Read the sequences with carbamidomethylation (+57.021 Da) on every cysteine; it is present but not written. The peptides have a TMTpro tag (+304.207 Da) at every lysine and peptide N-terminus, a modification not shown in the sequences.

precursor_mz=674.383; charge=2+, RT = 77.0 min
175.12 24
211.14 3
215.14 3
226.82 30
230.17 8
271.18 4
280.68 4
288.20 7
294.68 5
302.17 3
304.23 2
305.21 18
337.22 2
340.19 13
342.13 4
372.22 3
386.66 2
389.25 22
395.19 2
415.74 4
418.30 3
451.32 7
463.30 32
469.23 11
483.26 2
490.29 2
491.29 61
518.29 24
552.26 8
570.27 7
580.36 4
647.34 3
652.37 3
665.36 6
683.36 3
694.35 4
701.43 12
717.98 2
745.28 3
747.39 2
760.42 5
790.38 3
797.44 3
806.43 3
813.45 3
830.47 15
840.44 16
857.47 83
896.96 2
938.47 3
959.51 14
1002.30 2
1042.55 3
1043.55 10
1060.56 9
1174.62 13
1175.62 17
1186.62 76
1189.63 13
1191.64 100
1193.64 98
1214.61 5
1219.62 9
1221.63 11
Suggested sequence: WPLEETLR, 99%
Modifications: only the fixed ones
Chemical formula: C56[13C]7H99N13[15N]2O17
Calculated monoisotopic mass: 1346.7519 Da
Share of listed intensity explained: 44%
Bond coverage: 7 of 7
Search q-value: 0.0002
Species: Bdellovibrio bacteriovorus
Precursor neutral mass: 1346.751 Da
Residues whose order the peaks leave open: none
Fragment annotation: y1 at 175.12, y2-NH3 at 271.18, y2 at 288.20, tag ion at 305.21, int PLE at 340.19, y3-NH3 at 372.22, y3 at 389.25, a1 at 463.30, int PLEE at 469.23, b1 at 491.29, y4 at 518.29, int PLEET at 570.27, y5 at 647.34, int PLEETL at 683.36, b3 at 701.43, y6 at 760.42, b4 at 830.47, y7-NH3 at 840.44, y7 at 857.47, b5 at 959.51, b6-H2O at 1042.55, b6 at 1060.56

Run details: The sample originates from Bdellovibrio bacteriovorus HD100. Sample details: strain: HD100 and K-12 MG1655; material: cell pellet; genotype: wild type; medium: Ca/HEPES buffer. Digestion: trypsin. Acquisition instrument: Orbitrap Fusion Lumos.